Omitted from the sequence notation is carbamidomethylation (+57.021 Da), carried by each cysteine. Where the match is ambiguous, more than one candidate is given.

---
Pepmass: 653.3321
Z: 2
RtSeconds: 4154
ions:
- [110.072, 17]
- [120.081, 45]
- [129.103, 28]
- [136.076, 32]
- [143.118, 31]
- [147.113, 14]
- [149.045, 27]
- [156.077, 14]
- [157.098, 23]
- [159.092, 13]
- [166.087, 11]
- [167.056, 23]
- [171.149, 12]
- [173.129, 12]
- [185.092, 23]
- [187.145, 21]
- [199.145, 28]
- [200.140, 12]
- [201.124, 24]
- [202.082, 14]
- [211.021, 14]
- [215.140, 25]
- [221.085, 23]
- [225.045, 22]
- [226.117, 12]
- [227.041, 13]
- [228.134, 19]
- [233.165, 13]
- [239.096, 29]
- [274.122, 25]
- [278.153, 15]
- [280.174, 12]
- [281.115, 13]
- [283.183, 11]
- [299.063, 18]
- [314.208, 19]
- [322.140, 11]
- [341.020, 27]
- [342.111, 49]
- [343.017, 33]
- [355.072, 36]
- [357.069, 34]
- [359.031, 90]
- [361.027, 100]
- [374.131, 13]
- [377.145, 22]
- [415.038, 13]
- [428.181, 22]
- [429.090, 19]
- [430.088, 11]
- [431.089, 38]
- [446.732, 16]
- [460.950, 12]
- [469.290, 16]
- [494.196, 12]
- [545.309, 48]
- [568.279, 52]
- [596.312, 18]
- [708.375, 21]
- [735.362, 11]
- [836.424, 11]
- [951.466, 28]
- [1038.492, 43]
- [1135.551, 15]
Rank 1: GLPSNEYPGLMK - 99%
Modified residues: none | Chemical formula: C58H92N14O18S | Calculated mass: 1304.6435 Da | Share of listed intensity explained: 21% | Backbone bonds with an ion: 7 of 11 | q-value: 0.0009 | Source protein: Peroxisomal sarcosine oxidase (pipox, Q1JQ42) | Protein positions: 276-287 | Organism: Danio rerio | Observed mass: 1304.650 Da | Termini: one end was not made by the enzyme
Marked peaks: 129.10 y1-H2O; 136.08 immonium Y; 143.12 a2; 147.11 y1; 278.15 y2; 545.31 y5; 568.28 y10^2; 708.38 y6; 951.47 y8; 1038.49 y9; 1135.55 y10

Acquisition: The biological source of the sample is Danio rerio. Recorded for this sample: material: gut; genotype: wild type. Proteins were proteolysed with trypsin. The mass spectrometer used was Orbitrap Exploris 480, with HCD as the fragmentation method.